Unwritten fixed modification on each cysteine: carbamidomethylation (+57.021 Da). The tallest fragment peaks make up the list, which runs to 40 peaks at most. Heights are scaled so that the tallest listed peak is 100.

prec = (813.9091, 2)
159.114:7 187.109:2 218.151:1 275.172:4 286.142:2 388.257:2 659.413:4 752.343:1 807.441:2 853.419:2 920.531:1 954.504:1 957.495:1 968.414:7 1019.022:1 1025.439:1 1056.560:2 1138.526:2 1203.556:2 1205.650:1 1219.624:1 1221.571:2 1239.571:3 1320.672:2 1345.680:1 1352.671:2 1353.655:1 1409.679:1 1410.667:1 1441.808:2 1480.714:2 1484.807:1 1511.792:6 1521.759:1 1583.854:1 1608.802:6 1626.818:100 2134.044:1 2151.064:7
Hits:
- DREGFFTN[+0.9840]GLTLGAK 98%
Share of listed intensity explained: 74%; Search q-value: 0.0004; Source protein: Profilin-2 (PFN2, P35080); Residues the ladder does not order: R2-F6, T7-N8
Annotated peaks: precursor at 1626.818, b8 at 968.414, y14 at 1511.792, y7 at 659.413, y3 at 275.172, b11 at 1239.571, b14 at 1480.714, b10 at 1138.526, int. N[+0.9840]GL at 286.142, b12 at 1352.671, b11-H2O at 1221.571, y4 at 388.257, y2 at 218.151, b6 at 752.343, b9 at 1025.439, b13 at 1409.679

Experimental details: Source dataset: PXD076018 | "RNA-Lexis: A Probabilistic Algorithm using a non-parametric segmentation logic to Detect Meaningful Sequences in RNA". This one is from Homo sapiens. The proteins were cleaved with trypsin. Instrument for these spectra: Orbitrap Exploris 480. The software merged each recognised isotope cluster into one peak at charge 1.